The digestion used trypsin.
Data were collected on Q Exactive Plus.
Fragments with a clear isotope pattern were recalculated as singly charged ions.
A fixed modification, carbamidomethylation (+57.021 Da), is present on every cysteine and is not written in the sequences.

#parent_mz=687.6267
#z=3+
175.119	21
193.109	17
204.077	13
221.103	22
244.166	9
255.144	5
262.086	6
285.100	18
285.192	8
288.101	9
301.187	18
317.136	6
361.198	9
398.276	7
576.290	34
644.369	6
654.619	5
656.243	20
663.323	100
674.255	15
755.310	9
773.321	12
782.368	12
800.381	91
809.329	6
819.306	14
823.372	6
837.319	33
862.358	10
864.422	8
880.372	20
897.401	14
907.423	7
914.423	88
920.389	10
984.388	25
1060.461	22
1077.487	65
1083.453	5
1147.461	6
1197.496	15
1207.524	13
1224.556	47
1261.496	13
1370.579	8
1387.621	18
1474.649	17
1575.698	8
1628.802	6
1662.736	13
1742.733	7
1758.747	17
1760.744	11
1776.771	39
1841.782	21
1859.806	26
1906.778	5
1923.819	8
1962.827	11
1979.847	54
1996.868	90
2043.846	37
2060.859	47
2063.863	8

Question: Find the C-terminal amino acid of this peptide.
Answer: Residue: arginine (R).

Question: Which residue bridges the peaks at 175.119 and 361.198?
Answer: Measured gap 186.079 versus residue mass 186.079: a match to tryptophan (W).

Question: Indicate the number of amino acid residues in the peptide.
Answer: It has 16 residues.

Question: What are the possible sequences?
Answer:
1. HM[+15.9949]NSTSYFYNHSSQWR: 99%

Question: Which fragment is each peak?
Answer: y1 175.12, y2 361.20, y4 576.29, y5 663.32, y6 800.38, y7 914.42, y8 1077.49, y9 1224.56, y10 1387.62, y11 1474.65, y12 1575.70, y13 1662.74, y14 1776.77, y15 1923.82, b2 285.10, b6 674.26, b7 837.32, b8 984.39, b9 1147.46, b10 1261.50, y6-H2O 782.37, y7-NH3 897.40, y8-NH3 1060.46, y9-NH3 1207.52, y14-NH3^2 880.37, y15-CH4SO 1859.81, y15-NH3 1906.78, b2-CH4SO 221.10, b6-H2O 656.24, b7-CH4SO 773.32, b7-H2O 819.31, b8-CH4SO 920.39, b9-CH4SO 1083.45, b10-CH4SO 1197.50, a7 809.33, p 2060.86, int(M[+15.9949]N) 262.09

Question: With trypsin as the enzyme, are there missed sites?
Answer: None.